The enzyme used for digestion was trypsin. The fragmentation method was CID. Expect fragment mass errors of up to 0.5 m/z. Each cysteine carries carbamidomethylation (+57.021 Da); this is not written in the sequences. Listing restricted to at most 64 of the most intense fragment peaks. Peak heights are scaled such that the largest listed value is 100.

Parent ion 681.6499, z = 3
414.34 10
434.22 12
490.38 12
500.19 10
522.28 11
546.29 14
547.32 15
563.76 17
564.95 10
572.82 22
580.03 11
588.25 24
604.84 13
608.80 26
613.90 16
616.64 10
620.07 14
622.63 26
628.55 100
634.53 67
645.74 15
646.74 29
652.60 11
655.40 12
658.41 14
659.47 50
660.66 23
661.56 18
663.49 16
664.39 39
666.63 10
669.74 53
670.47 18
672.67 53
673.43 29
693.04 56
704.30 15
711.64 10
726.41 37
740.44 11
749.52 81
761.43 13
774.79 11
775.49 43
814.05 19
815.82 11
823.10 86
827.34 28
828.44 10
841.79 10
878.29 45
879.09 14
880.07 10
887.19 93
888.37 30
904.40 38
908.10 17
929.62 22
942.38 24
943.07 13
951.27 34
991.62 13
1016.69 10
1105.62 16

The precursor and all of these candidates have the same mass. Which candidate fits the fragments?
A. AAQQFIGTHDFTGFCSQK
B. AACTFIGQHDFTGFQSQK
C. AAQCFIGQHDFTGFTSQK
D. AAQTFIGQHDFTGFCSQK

A fits best. Matched b and y ion counts: 17 for A, 7 for B, 4 for C and 12 for D.

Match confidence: 99%
Matched peaks: 522.28 = y4, 546.29 = b5, 608.80 = b11^2+, 613.90 = y10^2+, 634.53 = y16^3+, 659.47 = b6 or b12^2+, 664.39 = y11^2+, 693.04 = y12^2+, 726.41 = y6, 749.52 = y13^2+, 761.43 = b14^2+, 823.10 = y14^2+, 827.34 = y7, 828.44 = y7 M+1, 841.79 = b15^2+, 887.19 = y15^2+, 951.27 = y16^2+